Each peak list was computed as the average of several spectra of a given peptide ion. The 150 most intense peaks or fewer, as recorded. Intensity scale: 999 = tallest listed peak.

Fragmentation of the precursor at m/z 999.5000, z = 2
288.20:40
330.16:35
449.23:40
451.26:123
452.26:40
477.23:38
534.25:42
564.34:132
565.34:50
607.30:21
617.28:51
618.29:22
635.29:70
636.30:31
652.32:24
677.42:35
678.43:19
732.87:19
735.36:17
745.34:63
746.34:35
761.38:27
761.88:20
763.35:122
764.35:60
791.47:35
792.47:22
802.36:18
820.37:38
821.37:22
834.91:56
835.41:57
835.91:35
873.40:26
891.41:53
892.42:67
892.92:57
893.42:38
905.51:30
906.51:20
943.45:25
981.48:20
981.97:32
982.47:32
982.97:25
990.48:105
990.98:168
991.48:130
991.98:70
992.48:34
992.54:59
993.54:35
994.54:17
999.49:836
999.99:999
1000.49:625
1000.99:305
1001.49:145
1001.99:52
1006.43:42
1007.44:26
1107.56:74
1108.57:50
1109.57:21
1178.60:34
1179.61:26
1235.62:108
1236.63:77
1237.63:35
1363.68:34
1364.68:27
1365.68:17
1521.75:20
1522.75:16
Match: LTDFGTQGADSNNILYLR - high, 99%
Modifications: none | Molecular formula: C87H136N24O30 | Theoretical neutral mass: 1996.9854 Da | Intensity explained: 94% | Bond coverage: 15 of 17 | Residues the ladder does not order: L1-T2, L17-R18
Labelled peaks: y2 288.20 | b3 330.16 | a4 449.23 | y3 451.26 | y3 iso1 452.26 | b4 477.23 | b5 534.25 | y4 564.34 | y4 iso1 565.34 | a6 607.30 | b6-H2O 617.28 | b6-H2O iso1 618.29 | b6 635.29 | b6 iso1 636.30 | y5 677.42 | y5 iso1 678.43 | y13++ 732.87 | a7 735.36 | b7-H2O 745.34 | b7-H2O iso1 746.34 | y14++ 761.38 | y14++ iso1 761.88 | b7 763.35 | b7 iso1 764.35 | y6 791.47 | y6 iso1 792.47 | b8-H2O 802.36 | b8 820.37 | b8 iso1 821.37 | y15++ 834.91 | y15++ iso1 835.41 | y15++ iso2 835.91 | b9-H2O 873.40 | b9 891.41 | y16++ 892.42 | y16++ iso1 892.92 | y16++ iso2 893.42 | y7 905.51 | y7 iso1 906.51 | p-H2O++ 990.48 | p-NH3++ 990.98 | p-NH3++ iso1 991.48 | p-NH3++ iso2 991.98 | p-NH3++ iso3 992.48 | y8 992.54 | y8 iso1 993.54 | y8 iso2 994.54 | p++ 999.49 | p++ iso1 999.99 | p++ iso2 1000.49 | p++ iso3 1000.99 | b10 1006.43 | b10 iso1 1007.44 | y9 1107.56 | y9 iso1 1108.57 | y9 iso2 1109.57 | y10 1178.60 | y10 iso1 1179.61 | y11 1235.62 | y11 iso1 1236.63 | y11 iso2 1237.63 | y12 1363.68 | y12 iso1 1364.68 | y12 iso2 1365.68 | y14 1521.75 | y14 iso1 1522.75

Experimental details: Sampled organism(s): Zea mays. Fragmentation type: CID.